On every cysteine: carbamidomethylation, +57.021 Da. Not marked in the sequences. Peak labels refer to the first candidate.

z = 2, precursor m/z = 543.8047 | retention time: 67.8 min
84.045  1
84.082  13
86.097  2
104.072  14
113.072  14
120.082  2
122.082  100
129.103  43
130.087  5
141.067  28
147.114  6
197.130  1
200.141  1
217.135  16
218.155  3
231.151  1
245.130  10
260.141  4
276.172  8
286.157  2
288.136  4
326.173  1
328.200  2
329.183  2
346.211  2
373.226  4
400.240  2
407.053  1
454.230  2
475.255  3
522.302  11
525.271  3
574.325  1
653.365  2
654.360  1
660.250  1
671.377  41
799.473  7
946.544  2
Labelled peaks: {"84.045": "E-H2O immonium", "84.082": "K-NH3 immonium", "113.072": "a1+", "120.082": "F immonium", "129.103": "y1-H2O+", "130.087": "y1-NH3+", "141.067": "b1+", "147.114": "y1+", "200.141": "y2-H2O+", "218.155": "y2+", "260.141": "a2+", "288.136": "b2+", "326.173": "internal PVE", "328.200": "y3-H2O+", "329.183": "y3-NH3+", "346.211": "y3+", "373.226": "internal FKP", "400.240": "y7++", "454.230": "internal PVEQ", "475.255": "y4+", "525.271": "internal PVEQA", "574.325": "y5+", "653.365": "y6-H2O+", "671.377": "y6+", "799.473": "y7+", "946.544": "y8+"}
Peptide call: [+43.0058]-PFKPVEQAK
Conf.: 90%
Molecular formula: C50H79N13O14
Monoisotopic mass: 1085.5869 Da
Share of listed intensity explained: 54%
Bond coverage: 8 of 8
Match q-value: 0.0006
Order taken from the database: none

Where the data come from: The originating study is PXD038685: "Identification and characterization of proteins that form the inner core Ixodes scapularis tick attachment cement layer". Species listed for the study: Ixodes scapularis and Oryctolagus cuniculus. Experimental condition: extract: urea protein extract, trypsin digest. Enzyme: trypsin. The peptides were measured on Q Exactive HF.